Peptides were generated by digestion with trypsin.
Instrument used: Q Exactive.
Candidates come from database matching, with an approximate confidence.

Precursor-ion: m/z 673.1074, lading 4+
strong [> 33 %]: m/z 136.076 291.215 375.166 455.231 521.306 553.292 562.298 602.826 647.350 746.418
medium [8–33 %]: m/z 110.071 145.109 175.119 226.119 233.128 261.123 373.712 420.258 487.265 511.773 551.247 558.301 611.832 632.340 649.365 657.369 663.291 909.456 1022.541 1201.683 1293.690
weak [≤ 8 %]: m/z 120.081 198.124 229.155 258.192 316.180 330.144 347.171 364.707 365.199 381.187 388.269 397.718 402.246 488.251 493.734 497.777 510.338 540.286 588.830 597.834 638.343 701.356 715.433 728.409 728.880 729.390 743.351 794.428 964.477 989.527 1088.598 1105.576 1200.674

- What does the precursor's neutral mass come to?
  2688.400 Da, which is the difference m/z − 1.00728 multiplied by 4.

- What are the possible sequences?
  [iTRAQ4plex]-NLDAVHDITVAYPYNIPQTEK[iTRAQ4plex] 0.99

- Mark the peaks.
  110.07 H immonium
136.08 Y immonium
145.11 intact tag
198.12 int PQ-CO
226.12 int PQ
233.13 int YP-CO
261.12 int YP
291.22 y1
316.18 y4-H2O^2
364.71 y5-H2O^2
365.20 y5-NH3^2
373.71 y5^2
375.17 int PYN
397.72 b6^2
402.25 y2-H2O
420.26 y2
455.23 b7^2
487.27 b3
488.25 int PYNI
511.77 b8^2
521.31 y3
540.29 b4-H2O
553.29 b9-H2O^2
558.30 b4
562.30 b9^2
602.83 b10-H2O^2
611.83 b10^2
632.34 y4-NH3
638.34 b11-H2O^2
647.35 b11^2
649.37 y4
657.37 b5
728.41 y5-H2O
728.88 b12^2
729.39 y5-NH3
746.42 y5
794.43 b6
909.46 b7
1022.54 b8
1105.58 b9-H2O
1293.69 b11

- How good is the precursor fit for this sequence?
  The deviation from the calculated m/z of 673.1073 is +0.1 ppm.